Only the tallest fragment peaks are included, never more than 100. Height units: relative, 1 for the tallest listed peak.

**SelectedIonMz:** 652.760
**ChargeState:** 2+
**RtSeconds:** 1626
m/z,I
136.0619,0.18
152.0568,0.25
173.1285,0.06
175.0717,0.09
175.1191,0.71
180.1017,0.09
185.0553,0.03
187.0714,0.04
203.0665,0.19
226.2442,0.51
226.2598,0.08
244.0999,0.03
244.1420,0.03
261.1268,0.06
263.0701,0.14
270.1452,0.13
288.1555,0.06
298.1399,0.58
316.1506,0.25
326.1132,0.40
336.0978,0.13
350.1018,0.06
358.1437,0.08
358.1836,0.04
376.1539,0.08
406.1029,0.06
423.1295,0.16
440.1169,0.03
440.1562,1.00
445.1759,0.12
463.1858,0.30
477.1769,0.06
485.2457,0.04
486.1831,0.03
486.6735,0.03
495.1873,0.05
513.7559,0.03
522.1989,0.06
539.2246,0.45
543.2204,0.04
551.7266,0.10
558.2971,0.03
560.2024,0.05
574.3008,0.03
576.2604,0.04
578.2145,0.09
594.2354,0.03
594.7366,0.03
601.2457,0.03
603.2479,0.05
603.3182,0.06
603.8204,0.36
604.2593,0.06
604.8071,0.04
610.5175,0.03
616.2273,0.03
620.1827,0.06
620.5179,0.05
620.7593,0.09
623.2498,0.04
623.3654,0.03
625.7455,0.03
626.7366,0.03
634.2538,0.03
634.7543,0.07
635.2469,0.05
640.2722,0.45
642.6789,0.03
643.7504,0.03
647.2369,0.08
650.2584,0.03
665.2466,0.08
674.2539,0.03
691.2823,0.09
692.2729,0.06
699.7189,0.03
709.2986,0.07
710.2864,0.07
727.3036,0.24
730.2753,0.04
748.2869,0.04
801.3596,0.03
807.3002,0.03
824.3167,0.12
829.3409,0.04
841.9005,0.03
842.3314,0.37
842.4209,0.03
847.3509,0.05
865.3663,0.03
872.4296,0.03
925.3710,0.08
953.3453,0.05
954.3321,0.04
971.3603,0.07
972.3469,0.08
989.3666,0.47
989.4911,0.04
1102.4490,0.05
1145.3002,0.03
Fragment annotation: 175.1191 is y1+ +R, 326.1132 is y2+ +C(+47.98), 440.1562 is y3+ +N, 539.2246 is y4+ +V, 640.2722 is y5+ +T, 727.3036 is y6+ +S, 842.3314 is y7+ +D, 989.3666 is y8+ +M(+15.99), 495.1873 is y8++, 1102.4490 is y9+ +I, 551.7266 is y9++, 203.0665 is b2+ +DS, 316.1506 is b3+ +I, 463.1858 is b4+ +M(+15.99), 578.2145 is b5+ +D, 665.2466 is b6+ +S, 865.3663 is b8+ +TV, 423.1295 is y3-NH3+, 522.1989 is y4-NH3+, 623.2498 is y5-NH3+, 709.2986 is y6-H2O+, 824.3167 is y7-H2O+, 925.3710 is y8-CH4SO+, 971.3603 is y8-H2O+, 972.3469 is y8-NH3+, 486.1831 is y8-H2O++, 486.6735 is y8-NH3++, 543.2204 is y9-NH3++, 185.0553 is b2-H2O+, 298.1399 is b3-H2O+, 445.1759 is b4-H2O+, 560.2024 is b5-H2O+, 601.2457 is b6-CH4SO+, 647.2369 is b6-H2O+, 748.2869 is b7-H2O+, 801.3596 is b8-CH4SO+, 847.3509 is b8-H2O+, 175.0717 is a2+, 288.1555 is a3+, 620.7593 is prec-CH4SO++, 643.7504 is prec-H2O++, 261.1268 is internal IM(+15.99), 263.0701 is internal M(+15.99)D, 350.1018 is internal M(+15.99)DS, 376.1539 is internal IM(+15.99)D
Proposed peptide: DSIM(+15.99)DSTVNC(+47.98)R (0.90)
Mods: oxidation on M4 and trioxidation on C10
Elemental formula: C47H81N15O24S2
Theoretical neutral mass: 1303.5020 Da
Intensity explained: 67%
Bonds covered: 9 of 10
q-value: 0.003
Precursor neutral mass: 1303.505 Da
Order not shown by the fragments: D1-S2

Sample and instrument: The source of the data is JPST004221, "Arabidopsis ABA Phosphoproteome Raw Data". The sample was prepared from Arabidopsis thaliana. Experimental condition: strain: Col-0; genotype: wild type; material: shoot; treatment: abscisic acid (ABA); dose: 50 µM; time: 90 min; extract: phosphopeptide enrichment (HAMMOC). Peptides were produced with trypsin as the protease. These are HCD spectra acquired on Q Exactive.